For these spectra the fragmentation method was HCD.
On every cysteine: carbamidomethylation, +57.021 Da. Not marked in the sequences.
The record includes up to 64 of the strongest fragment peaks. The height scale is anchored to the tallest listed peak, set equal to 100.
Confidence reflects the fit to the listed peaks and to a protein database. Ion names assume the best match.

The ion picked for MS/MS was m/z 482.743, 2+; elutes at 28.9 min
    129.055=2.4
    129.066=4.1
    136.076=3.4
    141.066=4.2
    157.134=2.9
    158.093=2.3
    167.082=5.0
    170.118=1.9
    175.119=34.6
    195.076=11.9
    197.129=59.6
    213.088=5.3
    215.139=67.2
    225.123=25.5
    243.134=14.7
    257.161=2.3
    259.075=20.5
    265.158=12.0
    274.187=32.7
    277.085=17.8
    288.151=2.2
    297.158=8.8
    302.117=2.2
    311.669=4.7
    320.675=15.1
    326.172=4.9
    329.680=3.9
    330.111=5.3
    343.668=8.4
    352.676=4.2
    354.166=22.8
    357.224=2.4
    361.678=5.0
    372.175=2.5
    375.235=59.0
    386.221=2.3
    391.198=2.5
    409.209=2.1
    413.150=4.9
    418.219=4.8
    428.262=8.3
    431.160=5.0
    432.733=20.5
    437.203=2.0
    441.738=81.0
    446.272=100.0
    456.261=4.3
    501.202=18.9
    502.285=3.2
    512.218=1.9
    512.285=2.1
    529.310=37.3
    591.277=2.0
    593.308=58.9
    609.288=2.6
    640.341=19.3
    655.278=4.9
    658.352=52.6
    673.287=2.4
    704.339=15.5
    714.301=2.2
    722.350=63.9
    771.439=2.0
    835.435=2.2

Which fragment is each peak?
175.119 y1 +R, 274.187 y2 +V, 375.235 y3 +T, 446.272 y4 +A, 593.308 y5 +M(+15.99), 297.158 y5++, 722.350 y6 +E, 361.678 y6++, 835.435 y7 +L, 418.219 y7++, 243.134 b2 +EL, 372.175 b3 +E, 158.093 y1-NH3, 257.161 y2-NH3, 357.224 y3-H2O, 428.262 y4-H2O, 529.310 y5-CH4SO, 265.158 y5-CH4SO++, 288.151 y5-H2O++, 658.352 y6-CH4SO, 704.339 y6-H2O, 329.680 y6-CH4SO++, 352.676 y6-H2O++, 771.439 y7-CH4SO, 386.221 y7-CH4SO++, 225.123 b2-H2O, 354.166 b3-H2O, 501.202 b4-H2O, 673.287 b6-H2O, 215.139 a2, 259.075 int(EM(+15.99)-H2O), 277.085 int(EM(+15.99))

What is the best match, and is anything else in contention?
1. ELEM(+15.99)ATVR 99%

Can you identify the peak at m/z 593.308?
Assignment for m/z 593.308: y5, i.e. the last 5 residues (MATVR), charge 1+.

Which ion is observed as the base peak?
m/z: 446.272 | Ion: y4 | Description: the last 4 residues (ATVR), charge 1+